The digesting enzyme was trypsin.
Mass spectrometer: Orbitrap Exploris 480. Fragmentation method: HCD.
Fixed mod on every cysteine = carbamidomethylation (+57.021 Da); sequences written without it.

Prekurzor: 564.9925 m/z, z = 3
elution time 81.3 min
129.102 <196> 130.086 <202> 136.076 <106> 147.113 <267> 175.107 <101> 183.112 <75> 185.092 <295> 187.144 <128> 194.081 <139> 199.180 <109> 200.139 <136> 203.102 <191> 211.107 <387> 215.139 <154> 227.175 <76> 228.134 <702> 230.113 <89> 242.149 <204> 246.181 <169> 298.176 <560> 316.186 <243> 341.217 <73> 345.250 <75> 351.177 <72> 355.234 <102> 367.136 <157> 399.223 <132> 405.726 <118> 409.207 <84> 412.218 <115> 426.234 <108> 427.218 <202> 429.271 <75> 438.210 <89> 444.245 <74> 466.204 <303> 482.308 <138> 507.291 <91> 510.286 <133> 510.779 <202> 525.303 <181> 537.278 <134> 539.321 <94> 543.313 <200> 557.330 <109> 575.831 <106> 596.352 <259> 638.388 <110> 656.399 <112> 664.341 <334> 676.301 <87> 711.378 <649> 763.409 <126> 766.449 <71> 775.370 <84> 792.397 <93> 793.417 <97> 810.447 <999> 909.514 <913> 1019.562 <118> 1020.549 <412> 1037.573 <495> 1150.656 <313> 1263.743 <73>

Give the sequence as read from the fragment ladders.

The 3+ precursor at m/z 564.9925 corresponds to a neutral mass of 1691.956 Da.

Beginning at water plus a proton (19.018), read the y ions from the C-terminus:
y1 147.113: +128.095 = K
y2 246.181: +99.068 = V
y3 345.250: +99.069 = V
y4 482.308: +137.058 = H
y5 596.352: +114.044 = N
y6 711.378: +115.026 = D
y7 810.447: +99.069 = V
y8 909.514: +99.067 = V
y9 1037.573: +128.059 = Q
y10 1150.656: +113.083 = L/I
y11 1263.743: +113.087 = L/I
End of the y ladder to MH+: 429.22 = unidentified residues

b ladder, starting at 1.007 for a proton, read from the N-terminus:
b2 228.134: +227.127 = perhaps A + R, or L/I + N, or Q + V (order unknown)
b? 543.313: +315.179 = unidentified residues
b? 656.399: +113.086 = L/I

The complement of y 1263.743 lies 202.09 from b 228.134: perhaps A + M, or T + T (order unknown)

These steps get as far as [227.127][202.09]LLQVVDNHVVK, leaving the gaps open. Each L may be isoleucine.

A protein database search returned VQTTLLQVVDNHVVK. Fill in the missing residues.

227.127 = VQ (calculated 227.127)
202.09 = TT (calculated 202.095)
Total: 1691.957 Da calculated, 1691.956 Da from the precursor.

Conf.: secure
Fragment assignments:
y7 810.45
y8 909.51
b2 228.13
y6 711.38
internal-TTL-18 298.18
y9 1037.57
y9-17 1020.55
b2-17 211.11
y10 1150.66
internal-VDNH 466.20
internal-TT-18 185.09
y1 147.11
y5 596.35
internal-TTL 316.19
internal-LQ 242.15
y9-17^2 510.78
y1-17 130.09
b5 543.31
y1-18 129.10
internal-TT 203.10
b5-18 525.30
y2 246.18
internal-DNH 367.14
internal-TL 215.14
y4 482.31
a2 200.14
y9-18^2 510.29
internal-TL-28 187.14
y9-18 1019.56
y7^2 405.73
b4-18 412.22
b6 656.40
b6-18 638.39
internal-LL-28 199.18
y10^2 575.83
internal-LLQ 355.23
internal-TT-28 175.11
y7-17 793.42
internal-QT 230.11
internal-LL 227.18
y3 345.25
internal-TTLL 429.27
internal-QTTL 444.25
internal-LQV 341.22
y11 1263.74
internal-NHV 351.18
b7-18 766.45